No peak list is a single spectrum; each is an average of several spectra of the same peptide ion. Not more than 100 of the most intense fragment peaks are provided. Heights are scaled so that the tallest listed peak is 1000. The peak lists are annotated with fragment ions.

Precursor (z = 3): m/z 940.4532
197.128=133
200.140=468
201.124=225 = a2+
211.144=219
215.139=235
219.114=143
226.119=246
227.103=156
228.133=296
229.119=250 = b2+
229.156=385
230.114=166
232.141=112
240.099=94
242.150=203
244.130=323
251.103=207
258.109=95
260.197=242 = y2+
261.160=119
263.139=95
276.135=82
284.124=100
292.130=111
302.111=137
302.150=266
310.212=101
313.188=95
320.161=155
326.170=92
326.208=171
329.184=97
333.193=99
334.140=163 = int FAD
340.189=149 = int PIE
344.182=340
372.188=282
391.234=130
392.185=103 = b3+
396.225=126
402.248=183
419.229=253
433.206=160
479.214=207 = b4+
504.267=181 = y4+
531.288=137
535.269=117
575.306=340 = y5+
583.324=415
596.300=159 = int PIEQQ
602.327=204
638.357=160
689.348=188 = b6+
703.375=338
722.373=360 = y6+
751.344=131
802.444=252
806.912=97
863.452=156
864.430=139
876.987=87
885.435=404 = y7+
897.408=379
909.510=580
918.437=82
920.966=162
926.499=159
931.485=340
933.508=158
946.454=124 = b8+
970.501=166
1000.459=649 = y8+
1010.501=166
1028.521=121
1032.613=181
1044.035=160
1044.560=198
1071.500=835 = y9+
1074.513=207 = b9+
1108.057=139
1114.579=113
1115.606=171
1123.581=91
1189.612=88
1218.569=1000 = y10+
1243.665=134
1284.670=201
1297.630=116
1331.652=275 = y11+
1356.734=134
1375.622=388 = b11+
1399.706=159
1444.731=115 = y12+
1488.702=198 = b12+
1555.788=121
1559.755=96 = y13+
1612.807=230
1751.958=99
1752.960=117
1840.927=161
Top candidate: LDYSPIEQQWDLLFADYFAEDLK [near certain]
Calculated monoisotopic mass: 2818.3378 Da
Order taken from the database: L1-D2, P5-I6, E7-Q8, E20-D21, L22-K23

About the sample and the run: Species of origin: Escherichia coli. Fragmentation mode: HCD.